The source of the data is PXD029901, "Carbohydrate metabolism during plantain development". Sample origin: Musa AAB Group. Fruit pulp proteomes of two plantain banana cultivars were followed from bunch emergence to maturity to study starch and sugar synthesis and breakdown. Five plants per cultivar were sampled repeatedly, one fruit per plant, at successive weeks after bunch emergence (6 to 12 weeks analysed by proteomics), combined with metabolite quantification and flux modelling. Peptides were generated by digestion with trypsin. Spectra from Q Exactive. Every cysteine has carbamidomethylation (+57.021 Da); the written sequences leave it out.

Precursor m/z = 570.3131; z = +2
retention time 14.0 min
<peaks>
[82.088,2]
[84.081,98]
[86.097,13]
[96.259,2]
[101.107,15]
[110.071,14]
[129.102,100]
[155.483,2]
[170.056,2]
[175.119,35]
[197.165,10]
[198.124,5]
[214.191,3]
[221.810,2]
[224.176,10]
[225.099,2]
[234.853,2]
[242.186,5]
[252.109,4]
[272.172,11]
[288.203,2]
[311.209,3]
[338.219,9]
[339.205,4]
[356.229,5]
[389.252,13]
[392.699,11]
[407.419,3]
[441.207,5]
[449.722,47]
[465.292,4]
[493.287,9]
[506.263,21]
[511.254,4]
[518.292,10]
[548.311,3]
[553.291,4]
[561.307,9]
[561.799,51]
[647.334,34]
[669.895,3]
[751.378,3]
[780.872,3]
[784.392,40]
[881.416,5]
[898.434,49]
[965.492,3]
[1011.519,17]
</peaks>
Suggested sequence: KLNHEETIR
Conf.: 99%
Monoisotopic mass: 1138.6095 Da
Precursor error: +1.9 ppm
Backbone bonds with an ion: 8 of 8
Stretches of unproven order: none
Fragment annotation: {"175.119": "y1", "288.203": "y2", "389.252": "y3", "518.292": "y4", "647.334": "y5", "784.392": "y6", "392.699": "y6^2", "898.434": "y7", "449.722": "y7^2", "1011.519": "y8", "506.263": "y8^2", "242.186": "b2", "356.229": "b3", "493.287": "b4", "751.378": "b6", "881.416": "y7-17", "441.207": "y7-17^2", "224.176": "b2-18", "338.219": "b3-18", "339.205": "b3-17", "101.107": "a1", "214.191": "a2", "465.292": "a4", "561.307": "p-18^2", "561.799": "p-17^2", "252.109": "int(NH)", "84.081": "Imm-K-17", "86.097": "Imm-L/I", "110.071": "Imm-H"}